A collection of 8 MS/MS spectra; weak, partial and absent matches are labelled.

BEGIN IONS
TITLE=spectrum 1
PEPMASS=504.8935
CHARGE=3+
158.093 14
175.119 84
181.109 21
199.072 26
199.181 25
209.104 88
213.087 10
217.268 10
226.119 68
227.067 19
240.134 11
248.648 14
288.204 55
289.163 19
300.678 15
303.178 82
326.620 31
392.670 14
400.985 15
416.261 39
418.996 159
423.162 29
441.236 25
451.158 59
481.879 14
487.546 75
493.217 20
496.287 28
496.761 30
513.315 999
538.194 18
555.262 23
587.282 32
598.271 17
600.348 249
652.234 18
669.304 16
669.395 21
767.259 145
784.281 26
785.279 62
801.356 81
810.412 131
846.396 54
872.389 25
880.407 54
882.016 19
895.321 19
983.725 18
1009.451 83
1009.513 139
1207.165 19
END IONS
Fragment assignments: 175.12 -> y1 +R; 288.20 -> y2 +I; 416.26 -> y3 +Q; 513.32 -> y4 +P; 600.35 -> y5 +S; 300.68 -> y5 2+; 785.28 -> b7; 158.09 -> y1-NH3; 496.29 -> y4-NH3; 248.65 -> y4-NH3 2+; 227.07 -> b2-H2O; 451.16 -> b4-H2O; 538.19 -> b5-H2O; 652.23 -> b6-H2O; 326.62 -> b6-H2O 2+; 767.26 -> b7-H2O; 895.32 -> b8-H2O; 226.12 -> PQ internal
Leading candidate: EDSHSNDQSPQIR
Probability: 99%
Measured neutral mass: 1511.659 Da

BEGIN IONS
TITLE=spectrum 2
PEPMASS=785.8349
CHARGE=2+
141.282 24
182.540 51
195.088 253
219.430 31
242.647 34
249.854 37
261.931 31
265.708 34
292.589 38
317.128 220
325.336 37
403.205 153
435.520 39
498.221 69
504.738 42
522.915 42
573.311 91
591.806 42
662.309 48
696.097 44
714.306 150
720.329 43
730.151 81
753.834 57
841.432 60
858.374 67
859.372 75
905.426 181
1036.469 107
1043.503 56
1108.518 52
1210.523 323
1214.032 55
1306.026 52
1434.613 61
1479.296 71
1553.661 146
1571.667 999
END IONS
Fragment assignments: 403.21 -> y3 +NNR; 573.31 -> y5 +GI; 905.43 -> y9; 1036.47 -> y10 +M; 317.13 -> b3 +MGQ; 841.43 -> y9-CH4SO; 1043.50 -> y11-CH4SO; 753.83 -> parent-CH4SO 2+
Leading candidate: MGQM[+15.9949]AMGGAM[+15.9949]GINNR
Probability: 85%
Could also be: something unlisted [15%]
Measured neutral mass: 1569.655 Da

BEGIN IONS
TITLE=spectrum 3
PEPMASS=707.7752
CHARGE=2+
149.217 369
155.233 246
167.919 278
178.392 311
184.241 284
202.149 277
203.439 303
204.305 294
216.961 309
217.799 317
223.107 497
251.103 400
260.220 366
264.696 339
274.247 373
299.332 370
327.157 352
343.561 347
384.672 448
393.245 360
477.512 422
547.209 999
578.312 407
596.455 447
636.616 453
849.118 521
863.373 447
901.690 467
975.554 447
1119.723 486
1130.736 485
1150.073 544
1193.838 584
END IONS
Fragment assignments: 547.21 -> y9 2+; 251.10 -> b2 +SY; 223.11 -> a2
Leading candidate: SYAPDNEDDM[+15.9949]NK
Probability: 60%
Could also be: something unlisted [40%]
Measured neutral mass: 1413.536 Da

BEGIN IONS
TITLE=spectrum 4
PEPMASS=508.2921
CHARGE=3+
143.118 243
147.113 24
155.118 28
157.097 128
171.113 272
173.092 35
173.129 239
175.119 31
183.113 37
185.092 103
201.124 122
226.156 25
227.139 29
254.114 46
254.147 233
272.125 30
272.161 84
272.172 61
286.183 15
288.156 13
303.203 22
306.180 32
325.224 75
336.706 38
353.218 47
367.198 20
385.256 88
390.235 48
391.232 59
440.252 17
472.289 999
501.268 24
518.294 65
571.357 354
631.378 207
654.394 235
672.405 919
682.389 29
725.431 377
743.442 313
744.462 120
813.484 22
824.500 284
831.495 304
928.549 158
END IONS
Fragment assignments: 175.12 -> y1 +R; 272.17 -> y2 +P; 385.26 -> y3 +L; 472.29 -> y4 +S; 201.12 -> b2 +SL; 272.16 -> b3 +A; 183.11 -> b2-H2O; 254.15 -> b3-H2O; 173.13 -> a2
Leading candidate: SLAGSAPVTIPGSLPR
Probability: 90%
Measured neutral mass: 1521.854 Da

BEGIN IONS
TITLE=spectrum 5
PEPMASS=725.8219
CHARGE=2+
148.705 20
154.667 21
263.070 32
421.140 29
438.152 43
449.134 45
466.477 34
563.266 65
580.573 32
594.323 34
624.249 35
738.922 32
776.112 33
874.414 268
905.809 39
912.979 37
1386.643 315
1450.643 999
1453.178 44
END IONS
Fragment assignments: 563.27 -> y5; 874.41 -> y8 +PVD; 263.07 -> b2 +M[+15.9949]D; 449.13 -> b4 +GE; 421.14 -> a4; 1450.64 -> parent
Leading candidate: M[+15.9949]DGEKPVDASEEK
Probability: 90%
Measured neutral mass: 1449.629 Da

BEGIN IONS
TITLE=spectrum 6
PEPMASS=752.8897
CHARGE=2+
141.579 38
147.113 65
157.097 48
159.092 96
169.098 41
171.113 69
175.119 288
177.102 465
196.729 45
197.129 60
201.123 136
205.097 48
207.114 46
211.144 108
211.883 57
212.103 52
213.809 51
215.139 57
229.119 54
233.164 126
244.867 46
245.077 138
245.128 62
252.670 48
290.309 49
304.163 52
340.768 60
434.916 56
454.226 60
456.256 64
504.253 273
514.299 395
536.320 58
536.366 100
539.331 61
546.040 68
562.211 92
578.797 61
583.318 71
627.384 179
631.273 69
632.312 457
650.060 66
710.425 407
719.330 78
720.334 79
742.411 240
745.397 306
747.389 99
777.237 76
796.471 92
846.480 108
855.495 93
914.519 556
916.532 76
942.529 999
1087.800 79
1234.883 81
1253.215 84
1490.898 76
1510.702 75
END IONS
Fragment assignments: none
Leading candidate: no reliable match
Measured neutral mass: 1503.765 Da

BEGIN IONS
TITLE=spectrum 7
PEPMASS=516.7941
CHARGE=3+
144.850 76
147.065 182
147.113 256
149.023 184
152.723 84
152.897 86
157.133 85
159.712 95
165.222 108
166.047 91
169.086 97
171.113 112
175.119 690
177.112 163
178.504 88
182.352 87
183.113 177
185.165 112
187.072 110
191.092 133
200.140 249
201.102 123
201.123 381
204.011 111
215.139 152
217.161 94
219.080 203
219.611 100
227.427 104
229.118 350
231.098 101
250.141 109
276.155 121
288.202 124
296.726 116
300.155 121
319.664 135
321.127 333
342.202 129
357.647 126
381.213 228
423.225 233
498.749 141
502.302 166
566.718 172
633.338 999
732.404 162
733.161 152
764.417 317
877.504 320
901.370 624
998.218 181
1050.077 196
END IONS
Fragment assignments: none
Leading candidate: unassigned
Measured neutral mass: 1547.360 Da

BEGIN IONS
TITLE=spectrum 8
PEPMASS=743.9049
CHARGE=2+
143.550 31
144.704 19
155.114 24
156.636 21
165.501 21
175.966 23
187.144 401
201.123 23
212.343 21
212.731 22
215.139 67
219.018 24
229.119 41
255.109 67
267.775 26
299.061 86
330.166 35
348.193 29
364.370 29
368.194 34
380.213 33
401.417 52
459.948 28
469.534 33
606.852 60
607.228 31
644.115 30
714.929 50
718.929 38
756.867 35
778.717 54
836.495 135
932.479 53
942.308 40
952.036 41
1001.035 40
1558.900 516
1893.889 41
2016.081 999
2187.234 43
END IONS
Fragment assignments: none
Leading candidate: no confident match
Measured neutral mass: 1485.795 Da

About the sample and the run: In terms of species, the sample is from Mus musculus. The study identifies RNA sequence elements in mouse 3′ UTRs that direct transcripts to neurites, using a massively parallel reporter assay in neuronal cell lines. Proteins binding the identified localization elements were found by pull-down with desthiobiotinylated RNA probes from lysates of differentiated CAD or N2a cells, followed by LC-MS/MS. Desthiobiotinylated in vitro transcribed RNA probes on streptavidin beads incubated with differentiated CAD or N2a cell lysate; eluates TCA-precipitated, microwave-assisted trypsin digestion; nanoAcquity UPLC with Q Exactive, HCD; MaxQuant label-free. The digestion used trypsin. The spectra were recorded on Q Exactive HF. The software merged each recognised isotope cluster into one peak at charge 1.